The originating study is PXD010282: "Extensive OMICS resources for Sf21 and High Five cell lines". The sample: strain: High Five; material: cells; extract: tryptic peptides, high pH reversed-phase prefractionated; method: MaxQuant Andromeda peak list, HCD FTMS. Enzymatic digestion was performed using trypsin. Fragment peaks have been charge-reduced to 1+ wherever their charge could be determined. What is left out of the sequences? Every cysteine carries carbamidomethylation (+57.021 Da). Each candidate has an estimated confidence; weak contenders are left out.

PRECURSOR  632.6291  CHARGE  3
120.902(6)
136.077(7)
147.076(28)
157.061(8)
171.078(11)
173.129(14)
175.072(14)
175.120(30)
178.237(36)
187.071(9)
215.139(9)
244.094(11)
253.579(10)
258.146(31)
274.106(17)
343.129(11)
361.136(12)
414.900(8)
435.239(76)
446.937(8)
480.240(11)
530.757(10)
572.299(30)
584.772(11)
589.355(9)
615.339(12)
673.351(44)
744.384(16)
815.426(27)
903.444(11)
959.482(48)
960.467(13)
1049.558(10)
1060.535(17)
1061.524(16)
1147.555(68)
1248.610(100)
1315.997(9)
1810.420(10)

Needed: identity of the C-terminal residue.
It is arginine (R).

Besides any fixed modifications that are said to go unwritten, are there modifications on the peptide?
None.

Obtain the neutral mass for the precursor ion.
Mass (neutral) 1894.865 Da, computed as (m/z − 1.00728) × 3.

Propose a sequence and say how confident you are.
1. SSSGESITSTGSAATHPYR	secure, 99%

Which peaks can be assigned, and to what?
136.077 (Imm-Y), 147.076 (a2), 157.061 (b2-H2O), 175.072 (b2), 175.120 (y1), 215.139 (internal IT), 244.094 (b3-H2O), 274.106 (internal SGE), 361.136 (internal SSGE), 435.239 (y3), 480.240 (y9^2+), 530.757 (y10^2+), 572.299 (y4), 673.351 (y5), 744.384 (y6), 815.426 (y7), 959.482 (y9), 1060.535 (y10), 1147.555 (y11), 1248.610 (y12)

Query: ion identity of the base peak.
The ion at m/z 1248.610 is y12, corresponding to the last 12 residues (TSTGSAATHPYR), charge 1+.